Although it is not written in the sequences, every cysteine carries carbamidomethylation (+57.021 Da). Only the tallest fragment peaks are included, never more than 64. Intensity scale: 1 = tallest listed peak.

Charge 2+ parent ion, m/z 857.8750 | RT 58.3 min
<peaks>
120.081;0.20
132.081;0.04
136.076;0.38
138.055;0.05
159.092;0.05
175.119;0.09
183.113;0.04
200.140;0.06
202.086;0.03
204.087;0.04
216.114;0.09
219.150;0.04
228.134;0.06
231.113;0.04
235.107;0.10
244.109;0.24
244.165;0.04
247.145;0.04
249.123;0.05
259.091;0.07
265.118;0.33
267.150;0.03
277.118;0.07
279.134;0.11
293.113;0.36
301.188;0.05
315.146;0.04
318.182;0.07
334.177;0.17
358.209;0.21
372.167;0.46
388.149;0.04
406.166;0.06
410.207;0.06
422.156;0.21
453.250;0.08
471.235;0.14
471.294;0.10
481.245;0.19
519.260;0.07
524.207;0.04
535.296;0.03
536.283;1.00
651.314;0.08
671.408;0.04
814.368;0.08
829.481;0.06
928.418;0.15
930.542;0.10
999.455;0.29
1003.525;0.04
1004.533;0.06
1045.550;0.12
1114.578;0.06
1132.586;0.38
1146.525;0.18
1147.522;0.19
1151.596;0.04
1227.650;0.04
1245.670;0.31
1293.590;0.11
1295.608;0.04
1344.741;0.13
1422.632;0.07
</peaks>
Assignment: YEEFFANYDPYTR (high)
Mass error: +2.5 ppm; Explained intensity: 48%; Bond coverage: 9 of 12; Neutral mass: 1713.735 Da; Order taken from the database: Y1-E2, P10-T12
Interpreted peaks:
immonium F 120.08
immonium Y 136.08
y1 175.12
int EF-CO 249.12
int EE 259.09
a2 265.12
int EF 277.12
b2 293.11
b3 422.16
y4-NH3 519.26
y4 536.28
y5 651.31
y6 814.37
y7 928.42
y8 999.46
y9 1146.53
y9+i 1147.52
y10 1293.59
y11 1422.63
Probable second peptide in the scan: GWQVISDTGTSLIGGPK [z=2] - b2 244.11, y2 244.17, y3 301.19, y4 358.21, b3 372.17, b4 471.24, y5 471.29, y7 671.41, y9 829.48, y11 1045.55, y12 1132.59, y13 1245.67, y14 1344.74

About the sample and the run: Proteins were digested with trypsin. Acquired with HCD fragmentation.